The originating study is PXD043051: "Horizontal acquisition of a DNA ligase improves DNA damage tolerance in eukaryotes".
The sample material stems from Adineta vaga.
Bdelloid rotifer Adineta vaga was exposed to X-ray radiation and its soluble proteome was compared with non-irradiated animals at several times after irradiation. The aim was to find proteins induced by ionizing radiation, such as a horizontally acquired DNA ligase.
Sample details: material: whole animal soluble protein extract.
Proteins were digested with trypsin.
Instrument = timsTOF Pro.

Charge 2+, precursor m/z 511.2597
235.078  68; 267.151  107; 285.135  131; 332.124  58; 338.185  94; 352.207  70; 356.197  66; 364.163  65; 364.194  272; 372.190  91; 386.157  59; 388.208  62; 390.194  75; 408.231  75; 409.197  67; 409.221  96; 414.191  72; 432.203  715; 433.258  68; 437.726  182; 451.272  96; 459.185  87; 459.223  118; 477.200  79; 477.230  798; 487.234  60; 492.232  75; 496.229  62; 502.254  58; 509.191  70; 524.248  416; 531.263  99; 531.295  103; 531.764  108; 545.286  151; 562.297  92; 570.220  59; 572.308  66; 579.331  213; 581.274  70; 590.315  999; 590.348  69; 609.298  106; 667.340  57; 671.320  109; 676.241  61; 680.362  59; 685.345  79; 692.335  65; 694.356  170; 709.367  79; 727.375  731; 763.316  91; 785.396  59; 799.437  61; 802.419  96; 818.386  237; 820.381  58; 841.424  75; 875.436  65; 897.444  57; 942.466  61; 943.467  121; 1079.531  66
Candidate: FFHISADGK - high
Formula: C48H68N12O13
Mass error: +1.9 ppm
Cleavages seen: 6 of 8
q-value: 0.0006
Residues whose order the peaks leave open: A6-D7, G8-K9
Fragment annotation:
235.078  68 = ?; 267.151  107 = a2; 285.135  131 = FH internal; 332.124  58 = ?; 338.185  94 = HIS internal; 352.207  70 = ?; 356.197  66 = ?; 364.163  65 = ?; 364.194  272 = y7²⁺; 372.190  91 = y4-H2O; 386.157  59 = ?; 388.208  62 = ?; 390.194  75 = y4; 408.231  75 = ?; 409.197  67 = ?; 409.221  96 = HISA internal; 414.191  72 = b3-H2O; 432.203  715 = b3; 433.258  68 = ?; 437.726  182 = y8²⁺; 451.272  96 = ?; 459.185  87 = ?; 459.223  118 = y5-H2O; 477.200  79 = ?; 477.230  798 = y5; 487.234  60 = ?; 492.232  75 = ?; 496.229  62 = ?; 502.254  58 = p-H2O²⁺; 509.191  70 = ?; 524.248  416 = ?; 531.263  99 = ?; 531.295  103 = ?; 531.764  108 = ?; 545.286  151 = b4; 562.297  92 = ?; 570.220  59 = ?; 572.308  66 = y6-H2O; 579.331  213 = ?; 581.274  70 = ?; 590.315  999 = y6; 590.348  69 = ?; 609.298  106 = ?; 667.340  57 = ?; 671.320  109 = ?; 676.241  61 = ?; 680.362  59 = ?; 685.345  79 = b6-H2O; 692.335  65 = ?; 694.356  170 = ?; 709.367  79 = y7-H2O; 727.375  731 = y7; 763.316  91 = ?; 785.396  59 = ?; 799.437  61 = ?; 802.419  96 = ?; 818.386  237 = b7; 820.381  58 = ?; 841.424  75 = ?; 875.436  65 = ?; 897.444  57 = ?; 942.466  61 = ?; 943.467  121 = ?; 1079.531  66 = ?